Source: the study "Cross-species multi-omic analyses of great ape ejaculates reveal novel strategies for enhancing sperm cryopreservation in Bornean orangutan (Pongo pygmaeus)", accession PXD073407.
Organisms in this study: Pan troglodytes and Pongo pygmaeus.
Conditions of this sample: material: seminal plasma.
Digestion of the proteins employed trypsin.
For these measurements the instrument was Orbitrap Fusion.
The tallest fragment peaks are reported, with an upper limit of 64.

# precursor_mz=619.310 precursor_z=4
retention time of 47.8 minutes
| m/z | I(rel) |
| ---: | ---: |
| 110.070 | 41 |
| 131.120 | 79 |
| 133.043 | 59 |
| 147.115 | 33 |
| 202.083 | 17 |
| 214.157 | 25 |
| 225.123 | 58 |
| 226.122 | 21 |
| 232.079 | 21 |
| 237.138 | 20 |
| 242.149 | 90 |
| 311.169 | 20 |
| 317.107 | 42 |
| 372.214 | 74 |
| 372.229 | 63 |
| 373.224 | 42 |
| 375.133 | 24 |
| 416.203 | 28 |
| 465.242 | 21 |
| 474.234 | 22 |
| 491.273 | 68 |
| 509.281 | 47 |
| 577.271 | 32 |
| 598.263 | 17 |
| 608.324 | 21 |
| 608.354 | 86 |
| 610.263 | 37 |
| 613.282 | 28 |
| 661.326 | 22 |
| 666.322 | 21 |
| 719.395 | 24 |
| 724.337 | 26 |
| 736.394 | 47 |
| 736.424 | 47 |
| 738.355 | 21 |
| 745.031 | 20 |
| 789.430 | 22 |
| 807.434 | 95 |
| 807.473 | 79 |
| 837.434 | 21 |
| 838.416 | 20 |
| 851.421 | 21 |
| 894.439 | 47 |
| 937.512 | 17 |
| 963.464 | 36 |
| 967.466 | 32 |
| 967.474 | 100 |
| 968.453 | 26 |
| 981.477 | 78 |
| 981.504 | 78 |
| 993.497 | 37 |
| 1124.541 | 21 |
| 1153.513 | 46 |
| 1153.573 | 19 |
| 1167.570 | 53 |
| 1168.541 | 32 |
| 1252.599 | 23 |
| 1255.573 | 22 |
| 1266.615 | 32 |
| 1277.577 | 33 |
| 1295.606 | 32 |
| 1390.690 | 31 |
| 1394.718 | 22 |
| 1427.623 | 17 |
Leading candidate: LQC[Propionamide]VDLHVISNDVC[Carbamidomethyl]AQVHPQK
Confidence: 85%
Other candidates: -
Molecular formula: C105H172N32O33S2 | Calculated monoisotopic mass: 2473.2206 Da | Share of listed intensity explained: 42% | Measured neutral mass: 2473.211 Da | Order not fixed by the main ion series: L1-Q2, V4-S10, N11-V13, P19-Q20
Annotated peaks:
110.070	Imm-H
133.043	Imm-C(cam)
147.115	y1
214.157	a2
225.123	b2-NH3
242.149	b2
317.107	internal SND
372.229	y3
375.133	internal DVC[Carbamidomethyl]
416.203	b3
465.242	internal VDLH
491.273	y4-H2O
509.281	y4
608.354	y5
719.395	y6-NH3
736.424	y6
745.031	y19^3+
807.434	y7
967.474	y8
1295.606	y11
1390.690	b12-H2O